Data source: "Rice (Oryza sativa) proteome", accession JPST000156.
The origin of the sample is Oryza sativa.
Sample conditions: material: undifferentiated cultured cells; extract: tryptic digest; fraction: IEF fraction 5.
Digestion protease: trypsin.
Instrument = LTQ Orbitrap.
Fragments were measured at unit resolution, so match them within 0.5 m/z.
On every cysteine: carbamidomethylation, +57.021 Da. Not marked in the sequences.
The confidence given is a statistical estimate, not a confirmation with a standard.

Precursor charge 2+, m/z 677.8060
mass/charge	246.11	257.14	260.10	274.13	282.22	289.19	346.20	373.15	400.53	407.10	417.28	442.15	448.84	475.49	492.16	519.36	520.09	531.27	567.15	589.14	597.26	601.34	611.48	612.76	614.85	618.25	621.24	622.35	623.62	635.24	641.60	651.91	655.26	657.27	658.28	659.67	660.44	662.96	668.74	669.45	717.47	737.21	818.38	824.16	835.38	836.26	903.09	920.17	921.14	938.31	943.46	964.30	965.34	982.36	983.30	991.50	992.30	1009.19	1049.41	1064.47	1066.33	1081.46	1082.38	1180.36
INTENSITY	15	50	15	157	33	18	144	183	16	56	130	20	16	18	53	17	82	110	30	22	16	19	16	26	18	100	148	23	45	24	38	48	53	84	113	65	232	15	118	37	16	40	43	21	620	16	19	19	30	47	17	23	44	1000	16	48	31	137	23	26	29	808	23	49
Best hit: ICVFCGSNAGNR - 99%
Modifications: only the fixed ones
Chemical formula: C54H87N19O18S2
Theoretical neutral mass: 1353.5918 Da
Error: +4.2 ppm
Intensity explained: 77%
Bonds covered: 10 of 11
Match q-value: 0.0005
Source protein: Probable cytokinin riboside 5'-monophosphate phosphoribohydrolase LOGL1 (LOGL1, Q8LR50)
Location: 21-32
Species: Oryza sativa
Stretches of unproven order: C5-G6
Fragment annotation: 246.11 (a2), 274.13 (b2), 346.20 (y3), 373.15 (b3), 417.28 (y4), 520.09 (b4), 531.27 (y5), 618.25 (y6), 621.24 (y11++), 657.27 (y7-H2O), 658.28 (y7-NH3), 668.74 (precursor-H2O++), 737.21 (b6), 818.38 (y8-NH3), 824.16 (b7), 835.38 (y8), 836.26 (y8 iso1), 938.31 (b8), 964.30 (y9-H2O), 965.34 (y9-NH3), 982.36 (y9), 983.30 (y9 iso1), 991.50 (b9-H2O), 1049.41 (b10-NH3), 1064.47 (y10-NH3), 1066.33 (b10), 1081.46 (y10), 1082.38 (y10 iso1), 1180.36 (b11)